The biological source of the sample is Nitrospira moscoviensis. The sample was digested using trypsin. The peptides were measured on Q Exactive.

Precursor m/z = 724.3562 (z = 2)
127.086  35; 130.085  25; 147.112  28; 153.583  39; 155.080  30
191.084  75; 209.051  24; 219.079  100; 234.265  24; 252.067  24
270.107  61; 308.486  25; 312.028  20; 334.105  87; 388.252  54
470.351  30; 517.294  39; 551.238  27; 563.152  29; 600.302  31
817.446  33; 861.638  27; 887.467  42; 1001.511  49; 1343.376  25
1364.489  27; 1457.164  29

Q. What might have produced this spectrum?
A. M(+15.99)ADLNAADLEGAIK, probability 99%

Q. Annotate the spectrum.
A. 130.085 [y1-NH3] | 147.112 [y1] | 155.080 [b2-CH4SO] | 191.084 [a2] | 219.079 [b2] | 270.107 [b3-CH4SO] | 334.105 [b3] | 388.252 [y4] | 517.294 [y5] | 887.467 [y9] | 1001.511 [y10]

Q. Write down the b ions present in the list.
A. b2 and b3.

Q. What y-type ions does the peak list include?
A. y1, y4, y5, y9 and y10.

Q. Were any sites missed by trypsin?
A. None present.

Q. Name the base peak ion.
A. m/z 219.079 is b2: the first 2 residues (MA), charge 1+.